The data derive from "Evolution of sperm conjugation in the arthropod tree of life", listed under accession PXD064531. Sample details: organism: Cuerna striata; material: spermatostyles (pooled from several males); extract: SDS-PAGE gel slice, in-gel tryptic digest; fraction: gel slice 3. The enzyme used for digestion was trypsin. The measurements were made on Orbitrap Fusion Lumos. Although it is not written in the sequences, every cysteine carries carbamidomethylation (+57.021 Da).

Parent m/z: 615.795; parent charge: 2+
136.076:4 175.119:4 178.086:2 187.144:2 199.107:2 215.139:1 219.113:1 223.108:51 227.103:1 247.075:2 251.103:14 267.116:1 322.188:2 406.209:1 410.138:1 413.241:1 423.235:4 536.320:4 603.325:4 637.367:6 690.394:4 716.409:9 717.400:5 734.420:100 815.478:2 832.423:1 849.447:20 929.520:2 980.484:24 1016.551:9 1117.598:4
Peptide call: SYMDPTLTFR
Conf.: near certain, 99%
Mods: none; Theoretical neutral mass: 1229.5751 Da; Matched intensity: 89%; Cleavages seen: 8 of 9; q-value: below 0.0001; Neutral mass: 1229.575 Da
Annotated peaks: 175.119 is y1 +R | 322.188 is y2 +F | 423.235 is y3 +T | 536.320 is y4 +L | 637.367 is y5 +T | 734.420 is y6 +P | 849.447 is y7 +D | 980.484 is y8 +M | 251.103 is b2 +SY | 406.209 is y3-NH3 | 716.409 is y6-H2O | 717.400 is y6-NH3 | 832.423 is y7-NH3 | 223.108 is a2 | 199.107 is internal PT | 247.075 is internal MD | 410.138 is internal YMD | 413.241 is internal PTLT | 136.076 is immonium Y
Another precursor seems to contribute: ITSNVLWIER, 2+, precursor 615.85. Ions: 215.139 is b2 | 603.325 is y4 | 815.478 is y6 | 929.520 is y7 | 1016.551 is y8 | 1117.598 is y9